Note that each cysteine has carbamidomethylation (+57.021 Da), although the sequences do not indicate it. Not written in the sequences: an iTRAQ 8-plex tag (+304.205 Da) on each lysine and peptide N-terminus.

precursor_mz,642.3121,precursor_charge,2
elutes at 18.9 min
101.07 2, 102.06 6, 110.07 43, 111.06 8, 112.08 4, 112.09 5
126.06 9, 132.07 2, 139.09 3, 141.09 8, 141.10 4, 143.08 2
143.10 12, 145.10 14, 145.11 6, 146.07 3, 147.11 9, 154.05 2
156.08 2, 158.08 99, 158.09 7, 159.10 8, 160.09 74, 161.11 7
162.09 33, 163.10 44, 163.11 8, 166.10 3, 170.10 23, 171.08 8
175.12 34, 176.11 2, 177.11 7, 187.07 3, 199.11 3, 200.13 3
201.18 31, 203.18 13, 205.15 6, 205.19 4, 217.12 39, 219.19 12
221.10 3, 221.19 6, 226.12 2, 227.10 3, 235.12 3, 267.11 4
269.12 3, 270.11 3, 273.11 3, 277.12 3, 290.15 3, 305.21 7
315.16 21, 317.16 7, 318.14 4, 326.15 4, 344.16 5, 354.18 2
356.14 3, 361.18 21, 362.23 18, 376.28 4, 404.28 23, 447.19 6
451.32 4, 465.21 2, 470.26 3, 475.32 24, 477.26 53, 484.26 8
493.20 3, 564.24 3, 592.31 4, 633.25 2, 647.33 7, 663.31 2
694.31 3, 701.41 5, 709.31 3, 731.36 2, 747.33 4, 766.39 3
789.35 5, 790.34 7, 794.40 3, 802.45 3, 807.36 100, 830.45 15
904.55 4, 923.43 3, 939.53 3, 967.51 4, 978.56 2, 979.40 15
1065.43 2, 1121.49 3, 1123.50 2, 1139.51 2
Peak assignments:
102.06 imm(E)
112.09 imm(R-17)
158.09 y1-17
175.12 y1
305.21 tag ion
318.14 internal P(+15.99)GF
344.16 y3-17
361.18 y3
362.23 b1
447.19 internal P(+15.99)GFE
477.26 b2
633.25 internal P(+15.99)GFEGE
647.33 b4
694.31 y6
789.35 y7-18
790.34 y7-17
794.40 b5
807.36 y7
923.43 b6
Sequence: GDP(+15.99)GFEGER, 0.90
Modified residues: oxidation on P3
Mass error: -0.0 ppm
Backbone bonds with an ion: 7 of 8
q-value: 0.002
Order taken from the database: G7-E8

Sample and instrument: Species sampled: Homo sapiens. Sample details: material: uterosacral ligament connective tissue. Proteins were cut into peptides with trypsin. Measured on Q Exactive.